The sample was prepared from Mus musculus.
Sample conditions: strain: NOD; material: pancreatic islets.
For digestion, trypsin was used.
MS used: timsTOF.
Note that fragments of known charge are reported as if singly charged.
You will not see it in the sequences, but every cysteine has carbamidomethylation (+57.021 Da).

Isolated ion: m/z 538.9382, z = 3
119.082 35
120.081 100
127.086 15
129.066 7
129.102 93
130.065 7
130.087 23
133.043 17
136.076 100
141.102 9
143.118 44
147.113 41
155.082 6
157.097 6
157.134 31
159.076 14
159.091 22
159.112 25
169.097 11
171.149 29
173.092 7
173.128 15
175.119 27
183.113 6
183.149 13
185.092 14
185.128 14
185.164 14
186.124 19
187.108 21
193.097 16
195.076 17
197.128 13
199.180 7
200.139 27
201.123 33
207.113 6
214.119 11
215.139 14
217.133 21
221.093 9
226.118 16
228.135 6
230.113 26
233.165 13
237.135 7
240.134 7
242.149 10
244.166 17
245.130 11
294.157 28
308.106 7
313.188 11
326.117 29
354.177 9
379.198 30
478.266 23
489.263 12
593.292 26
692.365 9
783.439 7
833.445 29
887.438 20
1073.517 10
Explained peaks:
147.113 → y1
244.166 → y2
887.438 → y7
1073.517 → y8
230.113 → b2
129.102 → y1-H2O
130.087 → y1-NH3
354.177 → y6-NH3++
313.188 → int QAI
136.076 → Imm-Y
159.091 → Imm-W
Match: TQAIQWYQSHQPK (prob. 65%)